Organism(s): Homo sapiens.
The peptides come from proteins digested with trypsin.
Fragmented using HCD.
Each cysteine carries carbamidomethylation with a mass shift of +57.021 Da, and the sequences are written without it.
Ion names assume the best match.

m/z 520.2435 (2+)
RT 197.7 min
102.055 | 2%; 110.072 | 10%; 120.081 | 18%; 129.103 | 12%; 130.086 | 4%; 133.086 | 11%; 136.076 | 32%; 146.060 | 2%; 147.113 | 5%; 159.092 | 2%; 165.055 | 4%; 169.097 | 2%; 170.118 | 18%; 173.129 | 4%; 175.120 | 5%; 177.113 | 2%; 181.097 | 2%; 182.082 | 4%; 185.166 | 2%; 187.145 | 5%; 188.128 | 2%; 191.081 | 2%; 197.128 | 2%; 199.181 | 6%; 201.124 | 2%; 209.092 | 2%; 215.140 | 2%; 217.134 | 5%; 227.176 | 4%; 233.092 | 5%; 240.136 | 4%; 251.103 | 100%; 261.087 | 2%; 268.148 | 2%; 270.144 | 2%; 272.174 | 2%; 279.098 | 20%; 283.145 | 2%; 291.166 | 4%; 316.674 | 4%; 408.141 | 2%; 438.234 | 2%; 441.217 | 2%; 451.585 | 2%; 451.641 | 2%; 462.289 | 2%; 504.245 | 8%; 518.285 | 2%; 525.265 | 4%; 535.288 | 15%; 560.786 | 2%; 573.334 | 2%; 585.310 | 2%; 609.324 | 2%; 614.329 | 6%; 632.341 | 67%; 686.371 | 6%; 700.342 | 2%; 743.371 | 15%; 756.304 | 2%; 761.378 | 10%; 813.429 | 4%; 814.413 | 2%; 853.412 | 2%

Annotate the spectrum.
147.113 = y1, 291.166 = y3, 438.234 = y4, 535.288 = y5, 268.148 = y5^2, 632.341 = y6, 316.674 = y6^2, 761.378 = y7, 279.098 = b2, 408.141 = b3, 129.103 = y1-H2O, 130.086 = y1-NH3, 614.329 = y6-H2O, 743.371 = y7-H2O, 261.087 = b2-H2O, 251.103 = a2, 102.055 = immonium E, 120.081 = immonium F, 136.076 = immonium Y

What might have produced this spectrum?
#1 DYEPPFGSK (confidence 99%)

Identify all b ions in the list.
b2 and b3.

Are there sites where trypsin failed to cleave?
No, none.

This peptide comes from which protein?
TGF-beta receptor type-2 (TGFBR2, P37173), residues 469 to 477.

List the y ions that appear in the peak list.
y1, y3, y4, y5, y6 and y7.